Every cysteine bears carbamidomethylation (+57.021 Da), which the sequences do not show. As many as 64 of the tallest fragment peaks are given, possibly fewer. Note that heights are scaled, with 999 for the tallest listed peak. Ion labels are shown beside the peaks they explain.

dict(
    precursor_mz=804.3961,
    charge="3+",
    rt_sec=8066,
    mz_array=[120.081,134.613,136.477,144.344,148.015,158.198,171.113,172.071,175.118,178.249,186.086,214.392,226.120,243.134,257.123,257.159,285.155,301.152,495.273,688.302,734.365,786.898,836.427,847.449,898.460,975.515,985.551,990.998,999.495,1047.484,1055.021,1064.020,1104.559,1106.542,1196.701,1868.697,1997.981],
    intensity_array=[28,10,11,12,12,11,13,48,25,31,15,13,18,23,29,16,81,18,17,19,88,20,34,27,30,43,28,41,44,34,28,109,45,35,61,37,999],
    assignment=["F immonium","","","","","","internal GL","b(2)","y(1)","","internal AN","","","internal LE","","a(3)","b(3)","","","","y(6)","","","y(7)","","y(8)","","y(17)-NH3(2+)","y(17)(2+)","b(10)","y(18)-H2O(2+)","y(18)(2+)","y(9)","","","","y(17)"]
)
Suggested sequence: NGLEPTEVANFLEQLSTEIER + a sodium ion in place of a proton (+21.982 Da) (site open) (prob. 40%)

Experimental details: Organism: Staphylococcus aureus. Proteolytic enzyme: trypsin. Instrument = Orbitrap Fusion Lumos.